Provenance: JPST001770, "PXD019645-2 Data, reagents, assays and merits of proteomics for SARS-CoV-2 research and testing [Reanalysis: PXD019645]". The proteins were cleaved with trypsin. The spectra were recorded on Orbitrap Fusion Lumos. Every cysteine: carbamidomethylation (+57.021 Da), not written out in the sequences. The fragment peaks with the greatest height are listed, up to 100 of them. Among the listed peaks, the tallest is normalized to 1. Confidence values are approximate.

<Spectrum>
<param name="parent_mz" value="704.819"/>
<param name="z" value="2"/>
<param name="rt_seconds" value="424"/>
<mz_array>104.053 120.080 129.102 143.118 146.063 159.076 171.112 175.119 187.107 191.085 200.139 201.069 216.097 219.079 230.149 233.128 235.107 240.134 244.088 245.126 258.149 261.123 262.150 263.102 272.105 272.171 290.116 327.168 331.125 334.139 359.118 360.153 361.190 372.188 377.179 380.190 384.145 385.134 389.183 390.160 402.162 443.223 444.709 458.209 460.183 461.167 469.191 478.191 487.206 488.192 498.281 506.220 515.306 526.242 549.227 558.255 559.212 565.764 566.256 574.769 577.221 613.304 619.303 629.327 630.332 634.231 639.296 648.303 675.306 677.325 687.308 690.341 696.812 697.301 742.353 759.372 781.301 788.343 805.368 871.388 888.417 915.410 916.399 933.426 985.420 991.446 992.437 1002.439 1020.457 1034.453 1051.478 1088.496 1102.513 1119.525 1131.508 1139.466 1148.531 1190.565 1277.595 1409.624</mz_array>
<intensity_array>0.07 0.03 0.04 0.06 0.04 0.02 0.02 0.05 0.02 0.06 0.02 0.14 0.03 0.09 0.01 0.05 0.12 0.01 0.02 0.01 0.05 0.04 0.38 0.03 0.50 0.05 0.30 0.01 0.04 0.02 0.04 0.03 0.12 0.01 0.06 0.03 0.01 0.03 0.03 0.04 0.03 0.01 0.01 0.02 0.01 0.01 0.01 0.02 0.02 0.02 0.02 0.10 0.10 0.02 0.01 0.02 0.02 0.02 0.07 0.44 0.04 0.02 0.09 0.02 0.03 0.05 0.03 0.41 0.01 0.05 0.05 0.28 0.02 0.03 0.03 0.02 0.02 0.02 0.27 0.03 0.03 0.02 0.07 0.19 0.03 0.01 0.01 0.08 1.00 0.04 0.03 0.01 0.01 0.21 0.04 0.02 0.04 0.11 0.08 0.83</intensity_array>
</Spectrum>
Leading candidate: MSAVSQDAIEDSR, probability 0.90
Mods: none
Formula: C55H93N17O24S
Bonds covered: 12 of 12
Order taken from the database: none
What each peak is:
y1	175.12
y2	262.15
y3	377.18
y4	506.22
y5	619.30
y6	690.34
y7	805.37
y8	933.43
y9	1020.46
y10	1119.53
y11	1190.57
y12	1277.60
y12++	639.30
b2	219.08
b3	290.12
b4	389.18
y2-NH3	245.13
y3-NH3	360.15
y7-NH3	788.34
y8-H2O	915.41
y8-NH3	916.40
y9-H2O	1002.44
b2-H2O	201.07
b3-H2O	272.11
b5-H2O	458.21
a2	191.09
a4	361.19
int(AV-CO)	143.12
int(SA)	159.08
int(AV)	171.11
int(VS)	187.11
int(SQ)	216.10
int(SQD)	331.13
int(SQDA)	402.16
imm M	104.05